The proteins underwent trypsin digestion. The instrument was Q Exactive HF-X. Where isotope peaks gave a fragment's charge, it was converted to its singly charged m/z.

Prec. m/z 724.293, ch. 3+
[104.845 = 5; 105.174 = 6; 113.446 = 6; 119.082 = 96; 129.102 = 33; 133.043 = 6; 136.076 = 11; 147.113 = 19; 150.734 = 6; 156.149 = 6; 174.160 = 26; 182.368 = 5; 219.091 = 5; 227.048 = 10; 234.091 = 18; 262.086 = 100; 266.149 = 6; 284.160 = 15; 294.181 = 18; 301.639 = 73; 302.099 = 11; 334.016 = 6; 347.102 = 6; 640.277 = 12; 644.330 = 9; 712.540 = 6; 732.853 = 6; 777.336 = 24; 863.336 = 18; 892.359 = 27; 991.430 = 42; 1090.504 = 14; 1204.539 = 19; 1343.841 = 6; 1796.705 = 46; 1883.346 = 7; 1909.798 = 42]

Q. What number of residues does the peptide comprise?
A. It has 18 residues.

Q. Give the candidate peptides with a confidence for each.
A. TC[Carbamidomethyl]LADDMC[Carbamidomethyl]NVVDHGC[Carbamidomethyl]EFK (99%)

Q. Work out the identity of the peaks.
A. 129.102 y1-H2O | 133.043 immonium C(cam) | 147.113 y1 | 234.091 a2 | 262.086 b2 | 294.181 y2 | 302.099 int ADD | 347.102 int GC[Carbamidomethyl]E | 640.277 y5 | 777.336 y6 | 863.336 y14++ | 892.359 y7 | 991.430 y8 | 1090.504 y9 | 1204.539 y10 | 1796.705 y15 | 1909.798 y16

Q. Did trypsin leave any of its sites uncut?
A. No missed cleavages.

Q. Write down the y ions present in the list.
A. y1, y2, y5, y6, y7, y8, y9, y10, y14, y15 and y16.